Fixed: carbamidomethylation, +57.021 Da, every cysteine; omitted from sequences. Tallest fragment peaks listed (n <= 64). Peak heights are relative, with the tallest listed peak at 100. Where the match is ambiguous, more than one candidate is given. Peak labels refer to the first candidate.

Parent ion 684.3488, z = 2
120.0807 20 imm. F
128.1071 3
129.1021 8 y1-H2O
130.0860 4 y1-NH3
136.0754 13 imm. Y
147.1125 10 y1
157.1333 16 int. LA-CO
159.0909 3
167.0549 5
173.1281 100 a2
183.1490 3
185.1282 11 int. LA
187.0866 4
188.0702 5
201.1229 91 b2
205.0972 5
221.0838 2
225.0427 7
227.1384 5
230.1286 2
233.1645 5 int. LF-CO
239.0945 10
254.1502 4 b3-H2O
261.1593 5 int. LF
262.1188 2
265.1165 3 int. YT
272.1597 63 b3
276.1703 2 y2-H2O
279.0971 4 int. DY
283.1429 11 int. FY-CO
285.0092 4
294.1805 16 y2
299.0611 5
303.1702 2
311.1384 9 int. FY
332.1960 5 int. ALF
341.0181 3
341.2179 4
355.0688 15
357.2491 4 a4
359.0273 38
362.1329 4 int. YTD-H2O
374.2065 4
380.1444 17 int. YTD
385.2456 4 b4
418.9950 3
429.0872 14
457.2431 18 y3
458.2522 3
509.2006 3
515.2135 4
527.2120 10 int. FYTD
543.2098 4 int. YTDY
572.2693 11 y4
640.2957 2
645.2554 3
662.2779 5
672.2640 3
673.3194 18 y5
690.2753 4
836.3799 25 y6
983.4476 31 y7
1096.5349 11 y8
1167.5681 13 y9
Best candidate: SLALFYTDYFK, 99%
Monoisotopic mass: 1366.6809 Da
Backbone bonds with an ion: 9 of 10
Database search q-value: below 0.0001
Observed mass: 1366.683 Da
Order not shown by the fragments: S1-L2

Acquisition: The proteins had been digested by trypsin. Spectra were acquired by HCD fragmentation; the instrument was Q Exactive.